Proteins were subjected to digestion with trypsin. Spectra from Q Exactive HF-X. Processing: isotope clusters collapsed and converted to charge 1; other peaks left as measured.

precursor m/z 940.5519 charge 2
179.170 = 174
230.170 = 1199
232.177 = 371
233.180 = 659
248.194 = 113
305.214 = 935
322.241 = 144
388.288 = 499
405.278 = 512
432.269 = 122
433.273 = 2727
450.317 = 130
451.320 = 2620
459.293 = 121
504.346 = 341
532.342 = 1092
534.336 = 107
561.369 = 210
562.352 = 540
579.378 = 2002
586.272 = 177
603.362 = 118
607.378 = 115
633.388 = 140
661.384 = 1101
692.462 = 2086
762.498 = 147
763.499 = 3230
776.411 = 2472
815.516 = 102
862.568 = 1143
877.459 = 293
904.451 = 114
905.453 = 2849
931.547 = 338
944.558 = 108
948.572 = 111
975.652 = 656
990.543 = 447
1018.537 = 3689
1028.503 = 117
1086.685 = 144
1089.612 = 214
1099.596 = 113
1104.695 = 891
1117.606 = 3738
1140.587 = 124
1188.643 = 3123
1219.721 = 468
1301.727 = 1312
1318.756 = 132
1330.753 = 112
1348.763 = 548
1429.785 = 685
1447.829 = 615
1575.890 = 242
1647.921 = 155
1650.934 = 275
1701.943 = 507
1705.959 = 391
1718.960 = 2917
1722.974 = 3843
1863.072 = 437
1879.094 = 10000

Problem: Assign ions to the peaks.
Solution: 451.320 [y1 +K(tmtpro)], 579.378 [y2 +Q], 692.462 [y3 +L], 763.499 [y4 +A], 862.568 [y5 +V], 975.652 [y6 +L], 1104.695 [y7 +E], 1219.721 [y8 +D], 1348.763 [y9 +E], 1447.829 [y10 +V], 433.273 [b1 +(tmtpro)-Q], 532.342 [b2 +V], 661.384 [b3 +E], 776.411 [b4 +D], 905.453 [b5 +E], 1018.537 [b6 +L], 1117.606 [b7 +V], 1188.643 [b8 +A], 1301.727 [b9 +L], 1429.785 [b10 +Q], 561.369 [y2-H2O], 562.352 [y2-NH3], 1086.685 [y7-H2O], 1330.753 [y9-H2O], 1099.596 [b7-H2O], 405.278 [a1], 504.346 [a2], 633.388 [a3], 877.459 [a5], 990.543 [a6], 1089.612 [a7], 931.547 [prec-H2O^2+], 305.214 [whole tag]

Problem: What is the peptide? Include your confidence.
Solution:
1) (tmtpro)-QVEDELVALQK(tmtpro) 99%

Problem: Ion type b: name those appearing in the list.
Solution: b1, b2, b3, b4, b5, b6, b7, b8, b9 and b10.

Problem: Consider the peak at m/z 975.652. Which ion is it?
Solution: m/z 975.652 is due to y6, that is, the last 6 residues (LVALQK), charge 1+.

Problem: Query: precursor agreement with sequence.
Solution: Error in ppm: -1.0 (calculated m/z 940.5529).